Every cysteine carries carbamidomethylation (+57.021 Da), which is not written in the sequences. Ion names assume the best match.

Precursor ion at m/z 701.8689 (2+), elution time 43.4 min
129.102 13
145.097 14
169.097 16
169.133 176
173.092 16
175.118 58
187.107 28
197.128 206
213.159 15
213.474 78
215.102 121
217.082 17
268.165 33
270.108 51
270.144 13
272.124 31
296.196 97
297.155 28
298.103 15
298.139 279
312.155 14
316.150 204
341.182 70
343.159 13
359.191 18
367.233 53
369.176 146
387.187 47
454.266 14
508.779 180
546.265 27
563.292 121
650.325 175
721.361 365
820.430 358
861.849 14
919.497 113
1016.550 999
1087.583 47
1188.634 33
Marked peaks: 175.12: y1; 563.29: y4; 650.33: y5; 721.36: y6; 820.43: y7; 919.50: y8; 1016.55: y9; 508.78: y9(2+); 1087.58: y10; 1188.63: y11; 215.10: b2; 316.15: b3; 387.19: b4; 546.27: y4-17; 298.14: b3-18; 369.18: b4-18; 187.11: a2; 359.19: a4; 145.10: internal-TA-28; 169.10: internal-AP; 169.13: internal-PV-28; 173.09: internal-TA; 197.13: internal-PV; 217.08: internal-DT; 268.17: internal-APV; 270.14: internal-TAP; 296.20: internal-PVV; 367.23: internal-APVV; 454.27: internal-PVVAS
Top hit: VDTAPVVASPYQR
Probability correct: 99%
PTMs: none; Molecular formula: C62H99N17O20; Error: -1.4 ppm; Explained intensity: 92%; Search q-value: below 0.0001; Protein: Zinc finger matrin-type protein 4 (Zmat4, Q8BZ94); Location: 128-140; Neutral mass: 1401.723 Da

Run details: In terms of species, the sample is from Mus musculus. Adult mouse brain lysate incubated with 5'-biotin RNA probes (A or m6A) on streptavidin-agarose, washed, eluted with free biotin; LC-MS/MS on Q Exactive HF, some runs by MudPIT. Sample details: material: brain lysate; extract: RNA pulldown eluate (biotin elution). Digest: trypsin. Spectra from Q Exactive HF.